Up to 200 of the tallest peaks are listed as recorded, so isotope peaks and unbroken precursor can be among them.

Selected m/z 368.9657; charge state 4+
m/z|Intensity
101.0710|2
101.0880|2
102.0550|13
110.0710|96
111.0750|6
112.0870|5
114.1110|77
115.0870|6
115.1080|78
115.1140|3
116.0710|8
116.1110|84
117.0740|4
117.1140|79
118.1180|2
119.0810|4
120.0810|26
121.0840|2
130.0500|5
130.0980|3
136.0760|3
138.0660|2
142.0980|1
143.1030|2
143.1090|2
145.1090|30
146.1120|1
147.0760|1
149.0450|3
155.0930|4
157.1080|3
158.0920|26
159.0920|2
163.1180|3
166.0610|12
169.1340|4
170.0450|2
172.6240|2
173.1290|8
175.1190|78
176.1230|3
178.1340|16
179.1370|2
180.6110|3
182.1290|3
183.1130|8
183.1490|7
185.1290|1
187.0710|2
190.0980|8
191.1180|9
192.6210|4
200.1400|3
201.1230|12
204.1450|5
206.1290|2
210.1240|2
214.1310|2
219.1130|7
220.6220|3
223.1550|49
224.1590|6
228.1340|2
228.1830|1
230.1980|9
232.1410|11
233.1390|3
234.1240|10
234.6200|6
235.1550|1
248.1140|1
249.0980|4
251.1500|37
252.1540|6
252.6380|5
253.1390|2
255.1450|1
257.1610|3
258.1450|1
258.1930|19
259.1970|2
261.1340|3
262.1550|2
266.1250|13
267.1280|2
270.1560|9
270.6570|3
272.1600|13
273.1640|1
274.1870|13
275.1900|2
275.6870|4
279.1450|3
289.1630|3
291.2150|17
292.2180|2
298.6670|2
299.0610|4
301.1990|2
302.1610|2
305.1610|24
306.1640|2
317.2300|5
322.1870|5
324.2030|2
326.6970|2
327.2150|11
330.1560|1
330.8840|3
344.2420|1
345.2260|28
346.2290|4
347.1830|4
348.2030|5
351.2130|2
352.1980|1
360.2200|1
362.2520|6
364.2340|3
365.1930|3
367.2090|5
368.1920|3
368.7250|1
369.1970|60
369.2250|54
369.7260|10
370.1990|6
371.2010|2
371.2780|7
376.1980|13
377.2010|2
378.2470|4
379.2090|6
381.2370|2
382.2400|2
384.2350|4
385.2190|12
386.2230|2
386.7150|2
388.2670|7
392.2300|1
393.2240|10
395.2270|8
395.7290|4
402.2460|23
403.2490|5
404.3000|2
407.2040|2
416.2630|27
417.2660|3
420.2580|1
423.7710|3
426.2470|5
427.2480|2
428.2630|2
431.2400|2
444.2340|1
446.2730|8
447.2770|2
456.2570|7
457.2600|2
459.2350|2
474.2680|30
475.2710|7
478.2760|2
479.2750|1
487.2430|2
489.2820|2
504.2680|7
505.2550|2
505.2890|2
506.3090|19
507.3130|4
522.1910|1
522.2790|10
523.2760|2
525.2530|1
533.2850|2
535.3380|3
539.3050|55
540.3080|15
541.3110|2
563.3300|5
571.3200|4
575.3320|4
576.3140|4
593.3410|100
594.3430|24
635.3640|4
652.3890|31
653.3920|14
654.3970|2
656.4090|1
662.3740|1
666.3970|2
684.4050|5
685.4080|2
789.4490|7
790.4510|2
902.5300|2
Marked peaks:
| m/z | ion |
|---|---|
| 101.0710 | immonium Q |
| 102.0550 | immonium E |
| 110.0710 | immonium H |
| 111.0750 | immonium H isotope |
| 112.0870 | immonium R-NH3 |
| 114.1110 | reporter ion |
| 115.1080 | reporter ion |
| 115.1140 | reporter ion |
| 116.1110 | reporter ion |
| 117.1140 | reporter ion |
| 118.1180 | reporter ion isotope |
| 145.1090 | cleaved tag |
| 146.1120 | cleaved tag isotope |
| 157.1080 | y1-H2O |
| 158.0920 | y1-NH3 |
| 175.1190 | y1 |
| 176.1230 | y1 isotope |
| 200.1400 | int(QV-CO) |
| 223.1550 | int(LH-CO) |
| 224.1590 | int(LH-CO) isotope |
| 228.1340 | int(QV) |
| 230.1980 | a1 |
| 251.1500 | int(LH) |
| 252.1540 | int(LH) isotope |
| 257.1610 | y2-NH3 |
| 258.1930 | b1 |
| 259.1970 | b1 isotope |
| 266.1250 | int(HQ) |
| 267.1280 | int(HQ) isotope |
| 270.1560 | y4^2+ |
| 270.6570 | y4^2+ isotope |
| 274.1870 | y2 |
| 275.1900 | y2 isotope |
| 317.2300 | a2 |
| 326.6970 | y5^2+ |
| 327.2150 | b2-H2O |
| 345.2260 | b2 |
| 346.2290 | b2 isotope |
| 348.2030 | int(PLH) |
| 364.2340 | int(LHI) |
| 365.1930 | int(HQV) |
| 379.2090 | int(IHQ) |
| 384.2350 | y3-H2O |
| 385.2190 | y3-NH3 |
| 386.2230 | y3-NH3 isotope |
| 386.7150 | y6-NH3^2+ |
| 395.2270 | y6^2+ |
| 395.7290 | y6^2+ isotope |
| 402.2460 | y3 |
| 403.2490 | y3 isotope |
| 446.2730 | a3 |
| 447.2770 | a3 isotope |
| 456.2570 | b3-H2O |
| 457.2600 | b3-H2O isotope |
| 474.2680 | b3 |
| 475.2710 | b3 isotope |
| 478.2760 | int(IHQV) |
| 522.2790 | y4-NH3 |
| 539.3050 | y4 |
| 540.3080 | y4 isotope |
| 541.3110 | y4 2nd isotope |
| 571.3200 | b4 |
| 635.3640 | y5-NH3 |
| 652.3890 | y5 |
| 653.3920 | y5 isotope |
| 654.3970 | y5 2nd isotope |
| 656.4090 | a5 |
| 666.3970 | b5-H2O |
| 684.4050 | b5 |
| 685.4080 | b5 isotope |
| 789.4490 | y6 |
| 790.4510 | y6 isotope |
| 902.5300 | y7 |
Interpretation: [+144.1021]-ISEPLHIHQVR
Match confidence: very high
Chemical formula: C63[13C]3H109N20[15N]O17 | Calculated monoisotopic mass: 1471.8381 Da | Error: -3.0 ppm | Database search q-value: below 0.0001 | Protein match: Acyl-coenzyme A thioesterase 9, mitochondrial (Acot9, Q9R0X4) | Residues: 30-40 | Species: Mus musculus | Residues whose order the peaks leave open: none

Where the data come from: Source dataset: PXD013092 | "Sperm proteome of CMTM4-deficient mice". Sample organism: Mus musculus. Enzymatic digestion was performed using trypsin. Note that the instrument was Q Exactive.